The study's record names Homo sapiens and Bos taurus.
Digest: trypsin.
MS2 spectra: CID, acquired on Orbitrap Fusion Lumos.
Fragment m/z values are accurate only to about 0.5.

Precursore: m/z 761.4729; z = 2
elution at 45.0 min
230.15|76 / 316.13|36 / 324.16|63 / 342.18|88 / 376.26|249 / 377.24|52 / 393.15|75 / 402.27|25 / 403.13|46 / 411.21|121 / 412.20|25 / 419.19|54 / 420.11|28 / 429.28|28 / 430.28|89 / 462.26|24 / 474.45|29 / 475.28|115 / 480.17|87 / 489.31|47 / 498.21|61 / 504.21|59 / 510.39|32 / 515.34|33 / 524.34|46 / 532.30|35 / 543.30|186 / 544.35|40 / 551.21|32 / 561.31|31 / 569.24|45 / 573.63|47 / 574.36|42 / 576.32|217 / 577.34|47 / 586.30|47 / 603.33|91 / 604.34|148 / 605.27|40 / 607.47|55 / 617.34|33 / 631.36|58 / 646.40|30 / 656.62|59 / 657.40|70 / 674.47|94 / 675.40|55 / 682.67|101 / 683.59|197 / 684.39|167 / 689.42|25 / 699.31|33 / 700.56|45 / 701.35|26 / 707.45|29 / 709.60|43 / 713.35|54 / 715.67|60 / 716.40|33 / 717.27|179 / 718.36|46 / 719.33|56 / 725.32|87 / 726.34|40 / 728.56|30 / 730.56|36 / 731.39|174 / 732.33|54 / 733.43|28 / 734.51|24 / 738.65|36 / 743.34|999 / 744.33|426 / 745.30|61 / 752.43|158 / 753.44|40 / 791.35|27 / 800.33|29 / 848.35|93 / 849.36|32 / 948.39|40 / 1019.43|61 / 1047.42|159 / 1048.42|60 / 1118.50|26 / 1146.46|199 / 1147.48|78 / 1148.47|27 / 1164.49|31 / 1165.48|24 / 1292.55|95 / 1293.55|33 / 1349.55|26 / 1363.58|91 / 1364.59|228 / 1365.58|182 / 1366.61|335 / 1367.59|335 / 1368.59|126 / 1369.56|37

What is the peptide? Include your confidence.
[TMT6plex]-SK[TMT6plex]GC[Carbamidomethyl]GVVK[TMT6plex] 0.99

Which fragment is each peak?
* 376.26 = y1 +K[TMT6plex]
* 475.28 = y2 +V
* 574.36 = y3 +V
* 631.36 = y4 +G
* 791.35 = y5 +C[Carbamidomethyl]
* 848.35 = y6 +G
* 603.33 = y7²⁺ +K[TMT6plex]
* 674.47 = b2 +[TMT6plex]-SK[TMT6plex]
* 731.39 = b3 +G
* 948.39 = b5 +C[Carbamidomethyl]G
* 1047.42 = b6 +V
* 1146.46 = b7 +V
* 657.40 = b2-NH3
* 713.35 = b3-H2O
* 646.40 = a2
* 752.43 = prec-H2O²⁺
* 377.24 = y1 iso1
* 732.33 = b3 iso1
* 849.36 = y6 iso1
* 1048.42 = b6 iso1
* 1147.48 = b7 iso1